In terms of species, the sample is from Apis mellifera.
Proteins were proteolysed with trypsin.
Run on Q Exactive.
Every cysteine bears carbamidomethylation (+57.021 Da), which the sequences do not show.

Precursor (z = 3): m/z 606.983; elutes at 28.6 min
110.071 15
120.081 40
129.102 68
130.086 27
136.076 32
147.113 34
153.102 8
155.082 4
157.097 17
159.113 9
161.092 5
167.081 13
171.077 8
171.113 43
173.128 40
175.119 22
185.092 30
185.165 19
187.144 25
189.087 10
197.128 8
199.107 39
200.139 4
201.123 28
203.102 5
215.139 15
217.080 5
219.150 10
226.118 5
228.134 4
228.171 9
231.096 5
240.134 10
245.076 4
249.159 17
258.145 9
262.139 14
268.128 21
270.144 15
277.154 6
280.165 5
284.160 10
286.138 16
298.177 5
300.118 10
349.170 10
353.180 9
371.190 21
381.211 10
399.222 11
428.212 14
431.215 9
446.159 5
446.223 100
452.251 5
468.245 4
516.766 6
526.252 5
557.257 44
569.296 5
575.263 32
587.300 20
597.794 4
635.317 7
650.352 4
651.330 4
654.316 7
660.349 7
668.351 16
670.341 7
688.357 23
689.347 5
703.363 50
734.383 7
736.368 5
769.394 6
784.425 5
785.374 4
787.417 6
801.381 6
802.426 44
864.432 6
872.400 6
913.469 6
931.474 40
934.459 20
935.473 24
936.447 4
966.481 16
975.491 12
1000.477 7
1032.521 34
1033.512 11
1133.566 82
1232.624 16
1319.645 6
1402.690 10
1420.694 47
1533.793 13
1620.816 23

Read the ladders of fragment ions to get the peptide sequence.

The neutral mass calculated from the precursor m/z 606.983 and charge 3+ is 1817.927 Da.

From the C-terminus, the y series, with water plus one proton (19.018) as its origin:
y1 147.113: +128.095 = K
y2 262.139: +115.026 = D
y3 349.170: +87.031 = S
y4 446.223: +97.053 = P
y5 575.263: +129.040 = E
y6 703.363: +128.100 = K
y7 802.426: +99.063 = V
y8 931.474: +129.048 = E
y9 1032.521: +101.047 = T
y10 1133.566: +101.045 = T
y11 1232.624: +99.058 = V
y12 1319.645: +87.021 = S
y13 1420.694: +101.049 = T
y14 1533.793: +113.099 = L/I
y15 1620.816: +87.023 = S
Delta (MH+ - last y): 198.12 = a gap consistent with P + T, or V + V

b fragments, read from the N-terminus, starting with one proton (1.007):
b2 199.107: +198.100 = a gap consistent with P + T
b3 286.138: +87.031 = S
b4 399.222: +113.084 = L/I
b6 587.300: +188.078 = a gap consistent with G + M, or S + T
b8 787.417: +200.117 = a gap consistent with L/I + S, or T + V

Sequence with mass gaps: (198.100 Da)SLTSVTTEVKEPSDK. Leu and Ile weigh the same, so both are written L.

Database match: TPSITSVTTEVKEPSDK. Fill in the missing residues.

TP accounts for the 198.100 gap (calc. 198.100).
The peptide's calculated mass is 1817.926 Da.

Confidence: 99%
Peaks accounted for:
147.11	y1+
262.14	y2+
349.17	y3+
446.22	y4+
575.26	y5+
703.36	y6+
802.43	y7+
931.47	y8+
1032.52	y9+
516.77	y9++
1133.57	y10+
1232.62	y11+
1319.65	y12+
1420.69	y13+
1533.79	y14+
1620.82	y15+
199.11	b2+
286.14	b3+
399.22	b4+
587.30	b6+
787.42	b8+
129.10	y1-H2O+
130.09	y1-NH3+
428.21	y4-H2O+
557.26	y5-H2O+
784.43	y7-H2O+
913.47	y8-H2O+
651.33	y12-H2O++
1402.69	y13-H2O+
268.13	b3-H2O+
381.21	b4-H2O+
569.30	b6-H2O+
668.35	b7-H2O+
769.39	b8-H2O+
171.11	a2+
258.15	a3+
157.10	int(PS-CO)
161.09	int(TS-CO)
167.08	int(PS-H2O)
171.08	int(TS-H2O)
173.13	int(SI-CO)
185.09	int(PS)
187.14	int(IT-CO)
189.09	int(TS)
197.13	int(IT-H2O)
201.12	int(SI)
203.10	int(TT)
215.14	int(IT)
228.17	int(VK)
231.10	int(TE)
280.17	int(PSI-H2O)
298.18	int(PSI)
300.12	int(PSD)
431.22	int(VTTE)